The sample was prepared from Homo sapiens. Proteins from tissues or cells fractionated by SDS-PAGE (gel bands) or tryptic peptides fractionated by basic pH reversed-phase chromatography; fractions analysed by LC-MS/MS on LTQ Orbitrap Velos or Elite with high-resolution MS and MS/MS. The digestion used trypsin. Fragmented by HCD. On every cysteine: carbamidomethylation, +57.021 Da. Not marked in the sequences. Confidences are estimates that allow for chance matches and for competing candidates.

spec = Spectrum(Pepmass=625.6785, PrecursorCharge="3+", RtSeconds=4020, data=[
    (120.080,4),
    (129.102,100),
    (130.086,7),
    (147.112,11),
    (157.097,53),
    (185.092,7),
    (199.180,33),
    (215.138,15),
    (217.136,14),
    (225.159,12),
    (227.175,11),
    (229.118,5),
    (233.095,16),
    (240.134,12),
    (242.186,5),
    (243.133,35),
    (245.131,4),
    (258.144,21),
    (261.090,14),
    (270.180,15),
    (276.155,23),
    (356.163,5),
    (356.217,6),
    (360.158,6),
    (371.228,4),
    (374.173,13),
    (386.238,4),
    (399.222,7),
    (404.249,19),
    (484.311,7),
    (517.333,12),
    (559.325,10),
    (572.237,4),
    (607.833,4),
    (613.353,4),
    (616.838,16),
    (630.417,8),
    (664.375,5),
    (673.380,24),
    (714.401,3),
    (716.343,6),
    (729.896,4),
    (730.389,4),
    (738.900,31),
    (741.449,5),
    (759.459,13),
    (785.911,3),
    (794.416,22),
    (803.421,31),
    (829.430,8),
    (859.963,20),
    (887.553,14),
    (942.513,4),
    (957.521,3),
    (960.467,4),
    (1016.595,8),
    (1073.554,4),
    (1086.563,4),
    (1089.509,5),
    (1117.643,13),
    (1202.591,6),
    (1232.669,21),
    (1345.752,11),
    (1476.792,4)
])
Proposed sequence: (+43.01)-LLEMLDTEKELLKEK
Estimated confidence: 99%
Mods: carbamylation on the N-terminus
Mass error: +3.5 ppm
Matched intensity: 89%
Cleavages seen: 14 of 14
From protein: Coiled-coil domain-containing protein 91 (CCDC91, Q7Z6B0)
Location: 258-272
Neutral mass: 1874.014 Da
Assignments:
129.102 → a1
130.086 → y1-17
147.112 → y1
157.097 → b1
199.180 → internal-LL-28
215.138 → internal-LE-28
217.136 → internal-ML-28
227.175 → internal-LL
229.118 → internal-LD
233.095 → internal-EM-28
242.186 → a2
243.133 → internal-LE
245.131 → internal-ML
258.144 → y2-18
261.090 → internal-EM
270.180 → b2
276.155 → y2
356.163 → internal-LEM-18
356.217 → internal-ELL
360.158 → internal-MLD
371.228 → a3
374.173 → internal-LEM
386.238 → y3-18
399.222 → b3
404.249 → y3
484.311 → internal-KELL
517.333 → y4
559.325 → y9^2
607.833 → y10-18^2
616.838 → y10^2
630.417 → y5
664.375 → y11-18^2
673.380 → y11^2
729.896 → y12-18^2
730.389 → y12-17^2
738.900 → y12^2
741.449 → y6-18
759.459 → y6
794.416 → y13-18^2
803.421 → y13^2
859.963 → y14^2
887.553 → y7
1016.595 → y8
1117.643 → y9
1232.669 → y10
1345.752 → y11
1476.792 → y12